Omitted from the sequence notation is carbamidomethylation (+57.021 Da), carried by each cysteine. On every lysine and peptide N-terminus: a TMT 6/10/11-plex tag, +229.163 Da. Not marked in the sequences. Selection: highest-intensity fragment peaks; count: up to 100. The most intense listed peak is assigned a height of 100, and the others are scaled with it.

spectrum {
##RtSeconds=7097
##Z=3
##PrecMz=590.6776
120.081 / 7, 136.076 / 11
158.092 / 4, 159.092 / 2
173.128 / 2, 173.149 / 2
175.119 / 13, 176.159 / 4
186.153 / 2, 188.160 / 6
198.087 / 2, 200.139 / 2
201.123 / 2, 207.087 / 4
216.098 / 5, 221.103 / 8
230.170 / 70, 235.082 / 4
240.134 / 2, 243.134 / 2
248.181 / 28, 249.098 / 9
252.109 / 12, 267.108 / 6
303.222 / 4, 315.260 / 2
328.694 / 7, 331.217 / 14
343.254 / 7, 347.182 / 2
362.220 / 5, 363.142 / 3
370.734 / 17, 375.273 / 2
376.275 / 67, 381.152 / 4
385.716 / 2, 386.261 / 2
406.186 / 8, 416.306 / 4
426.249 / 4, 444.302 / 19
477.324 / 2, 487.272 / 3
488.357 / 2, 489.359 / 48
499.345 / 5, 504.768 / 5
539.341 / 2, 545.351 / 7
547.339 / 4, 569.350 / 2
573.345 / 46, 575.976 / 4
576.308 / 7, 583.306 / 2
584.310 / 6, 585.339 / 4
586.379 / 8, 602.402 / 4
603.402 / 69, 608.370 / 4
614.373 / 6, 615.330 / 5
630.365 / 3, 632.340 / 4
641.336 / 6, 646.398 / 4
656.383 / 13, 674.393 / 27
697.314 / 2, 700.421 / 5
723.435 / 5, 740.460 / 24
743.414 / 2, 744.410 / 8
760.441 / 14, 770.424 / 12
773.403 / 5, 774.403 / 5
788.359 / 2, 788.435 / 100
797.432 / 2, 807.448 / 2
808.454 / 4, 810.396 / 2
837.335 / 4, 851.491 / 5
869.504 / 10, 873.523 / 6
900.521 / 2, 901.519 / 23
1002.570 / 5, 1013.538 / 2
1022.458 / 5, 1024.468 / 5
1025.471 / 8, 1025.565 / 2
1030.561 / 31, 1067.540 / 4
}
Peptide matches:
#1 TLETNIEHNLK (99%)
Chemical formula: C72[13C]8H134N18[15N]2O24; Calculated mass: 1769.0089 Da; Intensity explained: 73%; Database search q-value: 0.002; Protein match: STE20-like serine/threonine-protein kinase (SLK, Q9H2G2); Position in protein: 458-468; Taxon: Homo sapiens; Precursor neutral mass: 1769.011 Da; Order not fixed by the main ion series: none
Peak annotations: internal-TN-18 at 198.087 | internal-TN at 216.098 | intact tag at 230.170 | internal-LE at 243.134 | internal-EH-18 at 249.098 | internal-HN at 252.109 | internal-EH at 267.108 | a1 at 303.222 | b1 at 331.217 | y4-17^2+ at 362.220 | internal-EHN-18 at 363.142 | y4^2+ at 370.734 | y1 at 376.275 | internal-EHN at 381.152 | a2 at 416.306 | y5-18^2+ at 426.249 | b2 at 444.302 | y2 at 489.359 | a3 at 545.351 | b3 at 573.345 | b8^2+ at 584.310 | y3-17 at 586.379 | y3 at 603.402 | b9^2+ at 641.336 | a4 at 646.398 | b4-18 at 656.383 | b4 at 674.393 | y4-17 at 723.435 | y4 at 740.460 | a5 at 760.441 | b5-18 at 770.424 | b5 at 788.435 | y5-18 at 851.491 | y5 at 869.504 | a6 at 873.523 | b6 at 901.519 | a7 at 1002.570 | b7-17 at 1013.538 | b7 at 1030.561

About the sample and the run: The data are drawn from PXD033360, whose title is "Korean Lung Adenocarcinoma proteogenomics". The sample under study is from Homo sapiens. Conditions of this sample: material: lung tissue; clinical group: never-smoker lung adenocarcinoma without EGFR or ALK alteration; extract: tryptic peptides, high-pH reversed-phase fraction, global proteome; fraction: 10. The peptides result from digestion with trypsin. Run on Q Exactive, fragmented with HCD.